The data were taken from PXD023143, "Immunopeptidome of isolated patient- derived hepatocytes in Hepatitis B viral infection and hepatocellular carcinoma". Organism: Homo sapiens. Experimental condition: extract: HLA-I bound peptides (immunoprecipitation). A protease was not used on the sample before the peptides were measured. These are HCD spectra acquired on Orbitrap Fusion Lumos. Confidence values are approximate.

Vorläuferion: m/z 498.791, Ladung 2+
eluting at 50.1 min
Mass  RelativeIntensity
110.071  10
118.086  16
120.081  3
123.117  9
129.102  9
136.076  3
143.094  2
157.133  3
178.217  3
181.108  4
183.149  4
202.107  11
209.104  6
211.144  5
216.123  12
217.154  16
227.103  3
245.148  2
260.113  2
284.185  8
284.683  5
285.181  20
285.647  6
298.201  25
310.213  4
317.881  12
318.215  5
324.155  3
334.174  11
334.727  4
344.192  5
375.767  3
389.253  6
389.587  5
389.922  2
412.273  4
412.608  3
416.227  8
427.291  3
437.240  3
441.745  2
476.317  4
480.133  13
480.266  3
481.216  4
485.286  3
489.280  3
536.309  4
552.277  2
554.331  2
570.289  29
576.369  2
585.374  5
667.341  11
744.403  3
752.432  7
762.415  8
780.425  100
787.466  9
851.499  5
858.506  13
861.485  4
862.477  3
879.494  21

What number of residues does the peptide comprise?
Peptide length = 9 residues.

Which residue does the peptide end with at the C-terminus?
Valine, i.e. V.

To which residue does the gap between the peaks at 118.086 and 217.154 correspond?
Observed 99.068, residue mass 99.068, matched to valine (V).

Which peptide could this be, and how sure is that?
KSQPEPLVV
Confidence: 99%

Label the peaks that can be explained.
* 118.09 = y1
* 217.15 = y2
* 427.29 = y4
* 344.19 = b3
* 570.29 = b5
* 285.65 = b5^2+
* 667.34 = b6
* 334.17 = b6^2+
* 780.43 = b7
* 879.49 = b8
* 552.28 = b5-H2O
* 762.42 = b7-H2O
* 861.49 = b8-H2O
* 752.43 = a7
* 851.50 = a8
* 183.15 = internal-PL-CO
* 211.14 = internal-PL
* 227.10 = internal-PE
* 310.21 = internal-PLV
* 324.16 = internal-PEP
* 437.24 = internal-PEPL
* 536.31 = internal-PEPLV